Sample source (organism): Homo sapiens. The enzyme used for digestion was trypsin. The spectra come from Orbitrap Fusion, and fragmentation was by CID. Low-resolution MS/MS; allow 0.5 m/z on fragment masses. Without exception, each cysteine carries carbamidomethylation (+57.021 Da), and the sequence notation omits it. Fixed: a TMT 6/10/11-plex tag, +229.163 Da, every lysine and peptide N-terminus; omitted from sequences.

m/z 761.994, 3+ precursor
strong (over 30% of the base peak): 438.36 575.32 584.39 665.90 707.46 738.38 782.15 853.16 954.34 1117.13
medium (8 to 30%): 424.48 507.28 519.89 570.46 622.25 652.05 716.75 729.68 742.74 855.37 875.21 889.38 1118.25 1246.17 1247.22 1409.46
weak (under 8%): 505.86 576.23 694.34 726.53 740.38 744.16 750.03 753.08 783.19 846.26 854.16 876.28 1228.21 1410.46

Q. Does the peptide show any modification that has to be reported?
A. No modifications to list.

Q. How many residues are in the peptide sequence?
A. The peptide has 17 residues.

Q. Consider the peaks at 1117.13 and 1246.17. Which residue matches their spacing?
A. A gap of 129.04 fits glutamate (E), residue mass 129.04.

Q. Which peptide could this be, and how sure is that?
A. ESEYHYEYTACDSTGSR - confident, 99%

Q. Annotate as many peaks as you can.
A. 438.36 b5++, 507.28 y5, 519.89 b6++, 570.46 y14+++, 575.32 b3, 576.23 b3 M+1, 584.39 b7++, 622.25 y6, 665.90 b8++, 707.46 b9-H2O++, 716.75 b9++, 738.38 b4, 742.74 b10-H2O++, 782.15 y7, 783.19 y7 M+1, 846.26 y14-H2O++, 853.16 y8, 854.16 y8 M+1, 855.37 y14++, 875.21 b5, 876.28 b5 M+1, 889.38 b12++, 954.34 y9, 1117.13 y10, 1118.25 y10 M+1, 1246.17 y11, 1247.22 y11 M+1, 1409.46 y12, 1410.46 y12 M+1

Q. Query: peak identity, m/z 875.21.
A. m/z 875.21 is labelled b5, which refers to the first 5 residues (ESEYH), charge 1+.

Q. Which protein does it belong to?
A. Endosome/lysosome-associated apoptosis and autophagy regulator 1 (ELAPOR1, Q6UXG2), residues 51 to 67.